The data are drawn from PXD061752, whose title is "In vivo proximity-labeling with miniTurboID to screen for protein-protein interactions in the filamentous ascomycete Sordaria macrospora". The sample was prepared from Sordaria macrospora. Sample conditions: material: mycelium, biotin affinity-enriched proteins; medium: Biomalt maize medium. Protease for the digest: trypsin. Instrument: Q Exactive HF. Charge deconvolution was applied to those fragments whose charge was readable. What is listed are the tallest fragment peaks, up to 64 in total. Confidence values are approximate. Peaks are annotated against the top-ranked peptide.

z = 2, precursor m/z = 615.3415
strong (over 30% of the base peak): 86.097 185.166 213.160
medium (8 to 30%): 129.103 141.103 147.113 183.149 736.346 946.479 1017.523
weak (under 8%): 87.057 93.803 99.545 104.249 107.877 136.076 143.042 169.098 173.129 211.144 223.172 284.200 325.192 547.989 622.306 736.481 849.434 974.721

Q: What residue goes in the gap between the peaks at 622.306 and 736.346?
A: With a residue mass of 114.043, asparagine (N) matches the gap of 114.040.

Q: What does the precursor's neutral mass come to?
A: 1228.668 Da, obtained as 2 × (m/z − 1.00728).

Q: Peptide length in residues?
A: Peptide length = 12 residues.

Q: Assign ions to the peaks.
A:
m/z 86.097: imm(L/I)
m/z 87.057: imm(N)
m/z 129.103: y1-H2O
m/z 141.103: internal-AP-CO
m/z 147.113: y1
m/z 169.098: internal-AP
m/z 183.149: internal-PI-CO
m/z 185.166: a2
m/z 211.144: internal-PI
m/z 213.160: b2
m/z 284.200: b3
m/z 622.306: y6
m/z 736.346: y7
m/z 849.434: y8
m/z 946.479: y9
m/z 1017.523: y10

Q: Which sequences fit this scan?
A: IVAPINSDTTAK [99%]